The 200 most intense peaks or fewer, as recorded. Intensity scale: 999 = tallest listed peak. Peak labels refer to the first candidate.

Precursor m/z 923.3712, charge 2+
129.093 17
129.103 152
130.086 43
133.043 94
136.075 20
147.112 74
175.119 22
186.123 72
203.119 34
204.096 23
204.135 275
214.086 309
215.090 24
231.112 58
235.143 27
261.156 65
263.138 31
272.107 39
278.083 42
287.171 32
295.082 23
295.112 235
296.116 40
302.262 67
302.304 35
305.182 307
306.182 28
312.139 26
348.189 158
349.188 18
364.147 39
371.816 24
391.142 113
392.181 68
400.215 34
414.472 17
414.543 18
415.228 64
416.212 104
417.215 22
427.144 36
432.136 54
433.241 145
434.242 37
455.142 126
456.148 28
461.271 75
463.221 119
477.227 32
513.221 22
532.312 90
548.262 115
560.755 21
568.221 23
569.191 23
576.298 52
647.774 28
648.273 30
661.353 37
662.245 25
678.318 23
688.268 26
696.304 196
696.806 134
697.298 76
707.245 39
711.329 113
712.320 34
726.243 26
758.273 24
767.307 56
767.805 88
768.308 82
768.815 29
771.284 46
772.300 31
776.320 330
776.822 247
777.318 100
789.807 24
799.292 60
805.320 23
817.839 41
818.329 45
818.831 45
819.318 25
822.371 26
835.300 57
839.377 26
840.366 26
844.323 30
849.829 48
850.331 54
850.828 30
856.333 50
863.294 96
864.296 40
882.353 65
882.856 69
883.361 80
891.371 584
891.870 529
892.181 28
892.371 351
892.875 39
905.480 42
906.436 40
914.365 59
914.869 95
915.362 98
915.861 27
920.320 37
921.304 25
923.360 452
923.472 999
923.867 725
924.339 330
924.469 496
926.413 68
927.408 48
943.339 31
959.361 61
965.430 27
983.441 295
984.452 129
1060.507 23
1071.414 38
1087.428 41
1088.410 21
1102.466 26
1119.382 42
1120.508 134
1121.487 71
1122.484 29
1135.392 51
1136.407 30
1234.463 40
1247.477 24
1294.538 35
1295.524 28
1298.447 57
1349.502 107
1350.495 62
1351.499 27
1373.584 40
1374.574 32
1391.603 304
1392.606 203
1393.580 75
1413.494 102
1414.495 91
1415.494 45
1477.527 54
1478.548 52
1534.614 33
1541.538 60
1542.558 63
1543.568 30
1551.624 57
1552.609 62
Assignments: 147.112: y1 +K, 204.135: y2 +G, 305.182: y3 +T, 433.241: y4 +Q, 548.262: y5 +D, 711.329: y6 +Y, 839.377: y7 +Q, 926.413: y8 +S, 983.441: y9 +G, 1120.508: y10 +H, 560.755: y10++, 1294.538: y11 +C(pam), 647.774: y11++, 1391.603: y12 +P, 696.304: y12++, 1551.624: y13 +C(cam), 776.320: y13++, 849.829: y14++ +M(ox), 295.112: b2 +FM(ox), 455.142: b3 +C(cam), 726.243: b5 +PC(pam), 863.294: b6 +H, 920.320: b7 +G, 1135.392: b9 +SQ, 1298.447: b10 +Y, 1413.494: b11 +D, 707.245: b11++, 1541.538: b12 +Q, 771.284: b12++, 129.103: y1-H2O, 130.086: y1-NH3, 186.123: y2-H2O, 287.171: y3-H2O, 415.228: y4-H2O, 416.212: y4-NH3, 822.371: y7-NH3, 965.430: y9-H2O, 1102.466: y10-H2O, 1373.584: y12-H2O, 1534.614: y13-NH3, 767.307: y13-H2O++, 767.805: y13-NH3++, 817.839: y14-CH4SO++, 231.112: b2-CH4SO, 391.142: b3-CH4SO, 662.245: b5-CH4SO, 1071.414: b9-CH4SO, 1349.502: b11-CH4SO, 427.144: a3, 835.300: a6, 891.371: parent-CH4SO++, 914.365: parent-H2O++, 914.869: parent-NH3++, 272.107: int PC(pam), 432.136: int C(cam)PC(pam), 569.191: int C(cam)PC(pam)H, 133.043: imm C(cam), 136.075: imm Y, 296.116: b2 iso1, 306.182: y3 iso1, 417.215: y4-NH3 iso1, 434.242: y4 iso1, 456.148: b3 iso1, 648.273: y11++ iso1, 696.806: y12++ iso1, 768.308: y13-NH3++ iso1, 768.815: y13-NH3++ iso2, 776.822: y13++ iso1, 777.318: y13++ iso2, 850.331: y14++ iso1, 850.828: y14++ iso2, 864.296: b6 iso1, 891.870: parent-CH4SO++ iso1, 892.371: parent-CH4SO++ iso2, 892.875: parent-CH4SO++ iso3, 927.408: y8 iso1, 984.452: y9 iso1, 1350.495: b11-CH4SO iso1, 1351.499: b11-CH4SO iso2, 1392.606: y12 iso1, 1414.495: b11 iso1, 1415.494: b11 iso2
Likeliest peptide: FM(ox)C(cam)PC(pam)HGSQYDQTGK
Conf.: fairly high, 90%
Competing matches: none in contention
PTMs: oxidation on M2, carbamidomethylation on C3 and propionamide on C5
Error: -0.1 ppm
Intensity explained: 56%
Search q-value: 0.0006
Protein: plastoquinol--plastocyanin reductase (PETC, D7FL45)
Protein positions: 170-184
Protein's organism: Ectocarpus siliculosus
Neutral mass: 1844.728 Da
Order not shown by the fragments: none

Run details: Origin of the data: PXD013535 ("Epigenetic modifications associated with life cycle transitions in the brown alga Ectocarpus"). Sample from Ectocarpus siliculosus. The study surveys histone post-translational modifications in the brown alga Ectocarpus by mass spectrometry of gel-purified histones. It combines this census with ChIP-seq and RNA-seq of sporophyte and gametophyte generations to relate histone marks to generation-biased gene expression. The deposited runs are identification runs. Sample details: strain: Ec32; material: histones from isolated nuclei; extract: acid-extracted histones, SDS-PAGE gel band, protease digest. The peptides result from digestion with trypsin. Instrument = Q Exactive HF-X; fragmentation = HCD.